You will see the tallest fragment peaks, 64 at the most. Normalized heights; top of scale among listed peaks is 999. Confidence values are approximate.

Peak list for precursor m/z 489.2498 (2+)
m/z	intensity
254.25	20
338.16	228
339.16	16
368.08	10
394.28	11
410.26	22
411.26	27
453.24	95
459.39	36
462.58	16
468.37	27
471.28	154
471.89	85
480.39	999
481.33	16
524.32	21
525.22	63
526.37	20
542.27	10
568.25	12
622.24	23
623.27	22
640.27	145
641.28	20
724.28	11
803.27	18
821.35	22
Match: RPRDDYR
Reliability: secure, 99%
Modifications: none
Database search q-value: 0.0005
Protein match: Serine/arginine-rich splicing factor 3 (SRSF3, P84103)
Organism: Homo sapiens
Observed mass: 976.485 Da
Fragment matches: y2 at 338.16 | y3 at 453.24 | y6 at 821.35 | y6(2+) at 411.26 | b2 at 254.25 | b3 at 410.26 | b4 at 525.22 | b5 at 640.27 | b5-H2O at 622.24 | parent-H2O(2+) at 480.39 | b4 isotope at 526.37 | b5 isotope at 641.28

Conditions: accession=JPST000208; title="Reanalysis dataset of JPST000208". Species sampled: Homo sapiens. Conditions of this sample: material: cultured cells; health: colorectal cancer; mixed cell lines: SW480 (non-metastatic) and SW620 (metastatic). The proteins underwent trypsin digestion. Instrument: LTQ Orbitrap Velos. Expect fragment mass errors of up to 0.5 m/z.